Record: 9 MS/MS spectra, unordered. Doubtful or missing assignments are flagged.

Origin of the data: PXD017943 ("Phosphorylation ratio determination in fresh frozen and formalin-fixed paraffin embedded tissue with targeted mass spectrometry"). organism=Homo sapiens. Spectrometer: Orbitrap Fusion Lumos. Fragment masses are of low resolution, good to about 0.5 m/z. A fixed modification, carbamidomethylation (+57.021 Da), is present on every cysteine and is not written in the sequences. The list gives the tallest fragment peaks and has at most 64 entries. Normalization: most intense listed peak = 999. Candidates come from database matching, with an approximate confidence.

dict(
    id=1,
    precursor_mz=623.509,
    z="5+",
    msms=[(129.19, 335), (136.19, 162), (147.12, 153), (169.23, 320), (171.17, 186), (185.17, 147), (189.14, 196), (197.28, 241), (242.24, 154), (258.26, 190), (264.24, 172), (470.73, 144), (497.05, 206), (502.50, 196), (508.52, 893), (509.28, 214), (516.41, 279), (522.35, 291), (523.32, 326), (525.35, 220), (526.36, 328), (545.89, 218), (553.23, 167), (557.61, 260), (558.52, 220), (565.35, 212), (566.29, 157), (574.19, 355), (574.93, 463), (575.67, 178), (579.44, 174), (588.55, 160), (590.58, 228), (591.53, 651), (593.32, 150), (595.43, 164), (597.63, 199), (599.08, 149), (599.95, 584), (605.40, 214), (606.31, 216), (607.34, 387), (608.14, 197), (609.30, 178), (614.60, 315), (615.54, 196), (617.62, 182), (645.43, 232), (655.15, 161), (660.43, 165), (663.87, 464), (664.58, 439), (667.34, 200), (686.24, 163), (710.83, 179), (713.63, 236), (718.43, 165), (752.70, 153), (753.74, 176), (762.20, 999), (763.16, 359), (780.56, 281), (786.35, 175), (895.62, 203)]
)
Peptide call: STAQQELDGKPAS[Phospho]PTPVIVASHTANKEEK
Conf.: 0.65
Other contenders: STAQQELDGKPASPT[Phospho]PVIVASHTANKEEK - 0.30
Species: Homo sapiens; Measured neutral mass: 3112.509 Da
Interpreted peaks under the best match:
- 147.12: y1+ +K
- 718.43: y6+
- 607.34: y11++
- 663.87: y12++ +I
- 713.63: y13++ +V
- 762.20: y14++ +P
- 508.52: y14+++
- 686.24: y19+++
- 786.35: y22+++ +DGK
- 189.14: b2+ +ST
- 645.43: b6+
- 129.19: y1-H2O+
- 895.62: y17-H3PO4++
- 171.17: b2-H2O+
- 516.41: b5+ or y4-NH3+

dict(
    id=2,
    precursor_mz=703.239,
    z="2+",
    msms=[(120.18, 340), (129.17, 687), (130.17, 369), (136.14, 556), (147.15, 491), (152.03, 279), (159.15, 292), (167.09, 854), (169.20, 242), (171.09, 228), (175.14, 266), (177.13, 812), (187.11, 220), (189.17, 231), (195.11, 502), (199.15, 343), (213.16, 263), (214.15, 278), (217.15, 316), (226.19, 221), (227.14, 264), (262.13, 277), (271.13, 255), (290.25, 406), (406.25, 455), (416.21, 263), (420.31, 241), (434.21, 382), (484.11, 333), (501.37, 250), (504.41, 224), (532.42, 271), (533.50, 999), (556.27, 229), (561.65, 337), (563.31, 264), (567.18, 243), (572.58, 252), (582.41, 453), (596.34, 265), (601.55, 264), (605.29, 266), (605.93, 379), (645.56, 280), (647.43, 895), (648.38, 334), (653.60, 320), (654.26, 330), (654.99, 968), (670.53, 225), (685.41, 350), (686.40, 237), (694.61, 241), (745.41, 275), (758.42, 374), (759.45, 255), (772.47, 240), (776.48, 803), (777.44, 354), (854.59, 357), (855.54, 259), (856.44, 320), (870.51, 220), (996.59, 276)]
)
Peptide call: SGS[Phospho]GYEGST[Phospho]SWK
Conf.: 0.40
Other contenders: SGS[Phospho]GYEGS[Phospho]TSWK - 0.25; S[Phospho]GSGYEGST[Phospho]SWK - 0.15; S[Phospho]GSGYEGS[Phospho]TSWK - 0.10
Species: Homo sapiens; Measured neutral mass: 1404.463 Da
Interpreted peaks under the best match:
- 147.15: y1+ +K
- 420.31: y3+ +SW
- 745.41: y6+ +GST[Phospho]
- 129.17: y1-H2O+
- 647.43: y6-H3PO4+
- 776.48: y7-H3PO4+
- 996.59: y9-H3PO4+
- 582.41: y10-H3PO4++
- 214.15: b3-H3PO4+
- 271.13: b4-H3PO4+
- 434.21: b5-H3PO4+
- 563.31: b6-H3PO4+
- 654.26: precursor-H3PO4++
- 136.14: imm. Y
- 159.15: imm. W
- 648.38: y6-H3PO4+ iso1
- 777.44: y7-H3PO4+ iso1

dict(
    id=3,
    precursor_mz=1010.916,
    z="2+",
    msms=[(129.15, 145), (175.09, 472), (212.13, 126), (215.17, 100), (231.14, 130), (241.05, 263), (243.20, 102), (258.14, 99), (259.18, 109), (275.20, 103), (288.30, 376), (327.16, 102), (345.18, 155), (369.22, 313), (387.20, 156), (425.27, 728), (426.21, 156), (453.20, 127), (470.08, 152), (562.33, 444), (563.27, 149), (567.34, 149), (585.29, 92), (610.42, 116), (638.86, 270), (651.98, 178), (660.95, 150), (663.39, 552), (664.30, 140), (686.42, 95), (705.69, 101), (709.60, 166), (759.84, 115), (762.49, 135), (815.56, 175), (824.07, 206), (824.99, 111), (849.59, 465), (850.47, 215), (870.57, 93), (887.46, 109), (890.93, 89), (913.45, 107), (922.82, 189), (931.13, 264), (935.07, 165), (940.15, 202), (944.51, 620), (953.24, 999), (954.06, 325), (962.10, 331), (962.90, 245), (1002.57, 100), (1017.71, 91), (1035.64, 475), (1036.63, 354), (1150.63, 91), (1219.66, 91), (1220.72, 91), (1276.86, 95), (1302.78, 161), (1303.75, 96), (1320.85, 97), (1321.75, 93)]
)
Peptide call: EEQTDTS[Phospho]DGESVTHHIR
Conf.: 0.75
Other contenders: EEQTDT[Phospho]SDGESVTHHIR - 0.25
Species: Homo sapiens; Measured neutral mass: 2019.817 Da
Interpreted peaks under the best match:
- 175.09: y1+ +R
- 288.30: y2+ +I
- 425.27: y3+ +H
- 562.33: y4+ +H
- 663.39: y5+ +T
- 762.49: y6+ +V
- 849.59: y7+ +S
- 1035.64: y9+ +GE
- 1150.63: y10+ +D
- 259.18: b2+ +EE
- 387.20: b3+ +Q
- 1219.66: y11-H3PO4+
- 610.42: y11-H3PO4++
- 660.95: y12-H3PO4++
- 241.05: b2-H2O+
- 369.22: b3-H2O+
- 585.29: b5-H2O+
- 231.14: a2+
- 962.10: precursor-H3PO4++
- 426.21: y3+ iso1
- 563.27: y4+ iso1
- 664.30: y5+ iso1
- 850.47: y7+ iso1
- 1036.63: y9+ iso1

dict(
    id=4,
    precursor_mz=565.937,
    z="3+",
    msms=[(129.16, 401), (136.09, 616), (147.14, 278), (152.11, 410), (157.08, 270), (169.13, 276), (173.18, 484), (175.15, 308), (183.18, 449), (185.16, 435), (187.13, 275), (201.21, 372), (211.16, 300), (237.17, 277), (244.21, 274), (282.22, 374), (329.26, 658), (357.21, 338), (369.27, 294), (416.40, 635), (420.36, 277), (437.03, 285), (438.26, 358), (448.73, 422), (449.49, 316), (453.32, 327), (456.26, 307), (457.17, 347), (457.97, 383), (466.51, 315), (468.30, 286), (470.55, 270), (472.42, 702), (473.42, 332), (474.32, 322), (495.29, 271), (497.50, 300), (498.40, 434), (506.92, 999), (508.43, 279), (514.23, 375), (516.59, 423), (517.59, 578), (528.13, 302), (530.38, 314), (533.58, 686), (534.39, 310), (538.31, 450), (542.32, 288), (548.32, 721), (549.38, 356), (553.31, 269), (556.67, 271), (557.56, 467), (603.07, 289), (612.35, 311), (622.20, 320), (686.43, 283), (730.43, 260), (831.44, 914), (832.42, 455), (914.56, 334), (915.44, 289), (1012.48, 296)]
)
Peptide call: VTSSVPLPSGSTS[Phospho]SPGR
Conf.: 0.30
Other contenders: VTSSVPLPSGS[Phospho]TSSPGR - 0.30; VTSSVPLPSGST[Phospho]SSPGR - 0.25; VTSSVPLPSGSTSS[Phospho]PGR - 0.10
Species: Homo sapiens; Measured neutral mass: 1694.789 Da
Interpreted peaks under the best match:
- 175.15: y1+ +R
- 329.26: y3+ +PG
- 416.40: y4+ +S
- 201.21: b2+ +VT
- 557.56: b12++
- 157.08: y1-H2O+
- 730.43: y8-H3PO4+
- 603.07: y12-H2O++
- 553.31: b6-H2O+
- 173.18: a2+
- 506.92: y10++ or b11++
- 1012.48: y10+ or b11+
- 533.58: precursor-H3PO4+++

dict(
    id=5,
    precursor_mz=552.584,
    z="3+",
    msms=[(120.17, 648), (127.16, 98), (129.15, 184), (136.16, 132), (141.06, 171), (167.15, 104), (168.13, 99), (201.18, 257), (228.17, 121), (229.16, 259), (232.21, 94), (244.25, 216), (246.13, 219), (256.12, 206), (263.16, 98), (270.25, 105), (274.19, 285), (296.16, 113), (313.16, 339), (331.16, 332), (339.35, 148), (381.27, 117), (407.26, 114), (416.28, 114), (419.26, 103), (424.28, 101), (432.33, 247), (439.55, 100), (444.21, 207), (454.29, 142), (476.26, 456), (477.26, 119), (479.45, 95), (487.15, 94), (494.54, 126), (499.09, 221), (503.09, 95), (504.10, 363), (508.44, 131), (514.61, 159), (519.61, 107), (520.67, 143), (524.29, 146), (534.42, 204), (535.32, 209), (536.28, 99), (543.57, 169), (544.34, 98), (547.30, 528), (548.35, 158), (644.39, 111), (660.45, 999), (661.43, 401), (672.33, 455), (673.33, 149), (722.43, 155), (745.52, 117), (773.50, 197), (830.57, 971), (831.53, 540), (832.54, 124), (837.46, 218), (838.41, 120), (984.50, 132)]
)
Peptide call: unknown
Measured neutral mass: 1654.730 Da

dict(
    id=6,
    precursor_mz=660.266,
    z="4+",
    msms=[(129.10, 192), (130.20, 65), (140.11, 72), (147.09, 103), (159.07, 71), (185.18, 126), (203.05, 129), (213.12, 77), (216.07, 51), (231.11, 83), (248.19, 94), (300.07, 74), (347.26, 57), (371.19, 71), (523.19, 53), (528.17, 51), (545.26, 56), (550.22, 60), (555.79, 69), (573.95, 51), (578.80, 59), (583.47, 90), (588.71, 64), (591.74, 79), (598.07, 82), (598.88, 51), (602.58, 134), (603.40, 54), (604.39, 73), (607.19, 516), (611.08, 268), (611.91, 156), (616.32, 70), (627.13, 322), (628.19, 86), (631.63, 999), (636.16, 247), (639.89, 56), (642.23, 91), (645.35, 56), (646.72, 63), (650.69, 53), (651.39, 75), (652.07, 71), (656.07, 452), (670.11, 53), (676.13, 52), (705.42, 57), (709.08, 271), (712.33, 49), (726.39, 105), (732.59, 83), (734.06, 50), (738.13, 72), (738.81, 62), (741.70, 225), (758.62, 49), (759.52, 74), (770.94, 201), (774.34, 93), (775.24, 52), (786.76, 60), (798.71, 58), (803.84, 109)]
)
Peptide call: ETSVS[Phospho]KEDTDHEEKAS[Phospho]NEDVTK
Conf.: 0.30
Other contenders: ETS[Phospho]VSKEDTDHEEKAS[Phospho]NEDVTK - 0.30; ETSVSKEDT[Phospho]DHEEKAS[Phospho]NEDVTK - 0.10; ET[Phospho]SVSKEDTDHEEKAS[Phospho]NEDVTK - 0.05; anything else - 0.25
Measured neutral mass: 2637.035 Da
Interpreted peaks under the best match:
- 147.09: y1+ +K
- 248.19: y2+ +T
- 347.26: y3+ +V
- 705.42: y6+ +NED
- 734.06: y12++
- 231.11: b2+ +ET
- 712.33: b6+
- 726.39: b18+++
- 129.10: y1-H2O+
- 774.34: y7-H3PO4+
- 616.32: y11-H3PO4++
- 213.12: b2-H2O+
- 203.05: a2+
- 636.16: precursor-H3PO4++++
- 656.07: precursor-H2O++++
- 775.24: y7-H3PO4+ iso1

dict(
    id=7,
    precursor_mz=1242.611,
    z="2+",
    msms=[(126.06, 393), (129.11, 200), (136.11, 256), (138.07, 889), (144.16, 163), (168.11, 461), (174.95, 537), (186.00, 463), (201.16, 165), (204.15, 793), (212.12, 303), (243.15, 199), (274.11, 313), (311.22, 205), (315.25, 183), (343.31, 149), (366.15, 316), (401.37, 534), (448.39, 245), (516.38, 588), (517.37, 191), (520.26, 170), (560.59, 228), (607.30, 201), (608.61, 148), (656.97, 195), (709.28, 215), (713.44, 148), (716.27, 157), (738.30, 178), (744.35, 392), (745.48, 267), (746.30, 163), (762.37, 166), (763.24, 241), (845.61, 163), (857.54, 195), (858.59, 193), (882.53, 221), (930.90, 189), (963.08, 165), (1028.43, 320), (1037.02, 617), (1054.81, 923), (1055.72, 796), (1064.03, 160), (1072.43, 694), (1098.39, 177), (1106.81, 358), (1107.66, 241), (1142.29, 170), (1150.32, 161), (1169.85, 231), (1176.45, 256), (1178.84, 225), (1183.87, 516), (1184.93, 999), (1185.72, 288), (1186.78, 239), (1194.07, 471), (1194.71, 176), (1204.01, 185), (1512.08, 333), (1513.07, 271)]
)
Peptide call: S[Phospho]SSAPNVHINTIEPVNIDDLIR
Conf.: 0.70
Other contenders: SSS[Phospho]APNVHINTIEPVNIDDLIR - 0.20; SS[Phospho]SAPNVHINTIEPVNIDDLIR - 0.10
Species: Homo sapiens; Measured neutral mass: 2483.207 Da
Interpreted peaks under the best match:
- 174.95: y1+ +R
- 401.37: y3+ +LI
- 516.38: y4+ +D
- 744.35: y6+ +ID
- 1054.81: y9+ +PVN
- 1183.87: y10+ +E
- 1512.08: y13+ +NTI
- 1037.02: y18++
- 1072.43: y19++ +A
- 1150.32: y21-H2O++
- 315.25: b4-H3PO4+
- 607.30: b6-NH3+
- 762.37: b8-H3PO4+
- 1106.81: b21-H3PO4++
- 1194.07: precursor-H3PO4++
- 517.37: y4+ iso1
- 1513.07: y13+ iso1

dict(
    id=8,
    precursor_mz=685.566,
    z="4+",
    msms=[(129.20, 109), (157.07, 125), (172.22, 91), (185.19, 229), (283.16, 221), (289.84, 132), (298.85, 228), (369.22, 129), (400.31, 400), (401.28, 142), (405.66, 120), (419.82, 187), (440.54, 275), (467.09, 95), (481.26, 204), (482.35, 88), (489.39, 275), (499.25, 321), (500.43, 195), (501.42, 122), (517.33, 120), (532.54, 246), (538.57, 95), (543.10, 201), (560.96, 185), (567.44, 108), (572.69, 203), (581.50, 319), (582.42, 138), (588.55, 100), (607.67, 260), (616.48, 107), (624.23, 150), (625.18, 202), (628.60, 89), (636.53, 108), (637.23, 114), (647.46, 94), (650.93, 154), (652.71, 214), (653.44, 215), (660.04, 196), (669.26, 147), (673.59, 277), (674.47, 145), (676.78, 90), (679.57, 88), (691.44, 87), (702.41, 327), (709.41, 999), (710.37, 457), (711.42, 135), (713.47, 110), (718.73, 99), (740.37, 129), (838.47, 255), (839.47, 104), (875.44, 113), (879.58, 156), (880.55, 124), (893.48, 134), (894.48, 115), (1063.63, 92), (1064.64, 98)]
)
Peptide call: unknown
Measured neutral mass: 2738.235 Da

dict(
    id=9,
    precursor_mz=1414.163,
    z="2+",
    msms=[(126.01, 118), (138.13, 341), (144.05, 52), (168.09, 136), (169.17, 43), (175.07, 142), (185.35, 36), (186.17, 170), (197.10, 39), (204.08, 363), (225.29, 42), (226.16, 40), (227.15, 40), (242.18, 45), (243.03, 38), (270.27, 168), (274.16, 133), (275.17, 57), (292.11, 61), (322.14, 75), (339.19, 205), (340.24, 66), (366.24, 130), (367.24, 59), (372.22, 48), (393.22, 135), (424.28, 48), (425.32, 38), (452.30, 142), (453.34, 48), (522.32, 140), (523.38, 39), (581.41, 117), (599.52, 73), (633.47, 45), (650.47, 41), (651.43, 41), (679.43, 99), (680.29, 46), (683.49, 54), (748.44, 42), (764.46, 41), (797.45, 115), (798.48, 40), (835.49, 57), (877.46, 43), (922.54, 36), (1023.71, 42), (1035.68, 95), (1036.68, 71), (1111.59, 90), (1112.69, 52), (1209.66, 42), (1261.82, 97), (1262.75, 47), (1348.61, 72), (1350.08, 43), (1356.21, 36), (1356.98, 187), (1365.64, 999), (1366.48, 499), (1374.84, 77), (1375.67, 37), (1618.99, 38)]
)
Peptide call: RLS[Phospho]LESEGAGEGAAASPELSALEEAFR
Conf.: 0.95
Modified residues: phosphorylation on S3; Calculated mass: 2826.3073 Da; Species: Homo sapiens; Measured neutral mass: 2826.311 Da
Interpreted peaks:
- 175.07: y1+ +R
- 322.14: y2+ +F
- 393.22: y3+ +A
- 522.32: y4+ +E
- 764.46: y6+ +LE
- 835.49: y7+ +A
- 922.54: y8+ +S
- 1035.68: y9+ +L
- 1261.82: y11+ +PE
- 1348.61: y12+ +S
- 1618.99: y16+
- 270.27: b2+ +RL
- 679.43: b5+ +S[Phospho]LE
- 1209.66: b11+
- 633.47: y5-H2O+
- 339.19: b3-H3PO4+
- 452.30: b4-H3PO4+
- 581.41: b5-H3PO4+
- 748.44: b6-H2O+
- 797.45: b7-H3PO4+
- 877.46: b7-H2O+
- 1111.59: b11-H3PO4+
- 242.18: a2+
- 1365.64: precursor-H3PO4++
- 453.34: b4-H3PO4+ iso1
- 523.38: y4+ iso1
- 680.29: b5+ iso1
- 798.48: b7-H3PO4+ iso1
- 1036.68: y9+ iso1
- 1112.69: b11-H3PO4+ iso1
- 1262.75: y11+ iso1